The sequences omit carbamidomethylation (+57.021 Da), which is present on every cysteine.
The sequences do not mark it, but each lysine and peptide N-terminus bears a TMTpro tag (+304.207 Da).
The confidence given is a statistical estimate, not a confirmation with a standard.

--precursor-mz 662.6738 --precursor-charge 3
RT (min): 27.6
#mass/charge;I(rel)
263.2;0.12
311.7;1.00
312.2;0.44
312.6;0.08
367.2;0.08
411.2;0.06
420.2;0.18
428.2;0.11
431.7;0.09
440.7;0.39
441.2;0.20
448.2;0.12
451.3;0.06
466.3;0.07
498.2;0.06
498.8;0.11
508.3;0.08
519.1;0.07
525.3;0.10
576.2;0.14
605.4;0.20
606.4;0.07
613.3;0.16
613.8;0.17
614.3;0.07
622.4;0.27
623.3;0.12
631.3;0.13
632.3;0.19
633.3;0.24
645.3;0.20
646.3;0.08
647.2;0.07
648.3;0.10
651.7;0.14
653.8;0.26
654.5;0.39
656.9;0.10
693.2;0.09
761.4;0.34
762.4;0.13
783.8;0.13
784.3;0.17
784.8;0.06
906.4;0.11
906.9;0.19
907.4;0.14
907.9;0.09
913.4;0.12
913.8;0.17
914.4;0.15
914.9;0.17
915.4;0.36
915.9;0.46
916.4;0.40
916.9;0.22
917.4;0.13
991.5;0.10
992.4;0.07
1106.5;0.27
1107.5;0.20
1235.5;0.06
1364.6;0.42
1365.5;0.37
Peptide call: DVLETEDEEPPPRR (confidence 99%)
Modified residues: only the fixed ones; Molecular formula: C78[13C]7H137N21[15N]2O31; Theoretical neutral mass: 1985.0026 Da; Matched intensity: 49%; Cleavages seen: 11 of 13; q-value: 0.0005; Taxon: Homo sapiens; Observed mass: 1985.000 Da; Residues whose order the peaks leave open: T5-E6, P12-R13
Interpreted peaks:
y5 2+	311.7
b9	1364.6
y7 2+	440.7
b9 iso1	1365.5
b4	761.4
y5	622.4
b7	1106.5
b7 iso1	1107.5
y5-NH3	605.4
b3	632.3
b13 2+	906.9
b1	420.2
y13 2+	784.3
y10 2+	613.8
b4 iso1	762.4
y5 iso1	623.3
y4 2+	263.2
y3	428.2
y4	525.3
precursor-H2O 3+	656.9
b6	991.5
y7-H2O 2+ or b5 2+	431.7
y4-NH3	508.3
b6 iso1	992.4
b2	519.1
y5-NH3 iso1	606.4
b8	1235.5
y8 2+	498.2
y3-NH3	411.2

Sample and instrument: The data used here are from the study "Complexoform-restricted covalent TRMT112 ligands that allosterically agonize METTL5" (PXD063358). organism=Homo sapiens. Recorded for this sample: strain: Ramos; material: cells; extract: streptavidin enrichment of probe-labelled proteins (protein-directed ABPP); method: TMT multiplex, MS3, Orbitrap; multiplexed conditions: DMSO or competitors FWG-1A, FWG-1B, FWG-2A, FWG-2B (50 µM, 3 h) followed by alkyne probes FWG-3A, FWG-3B, FWG-4A, FWG-4B (10 µM, 1 h); fraction: 01. Protein cleavage by trypsin. Fragmentation: CID. Fragment m/z values are accurate only to about 0.5.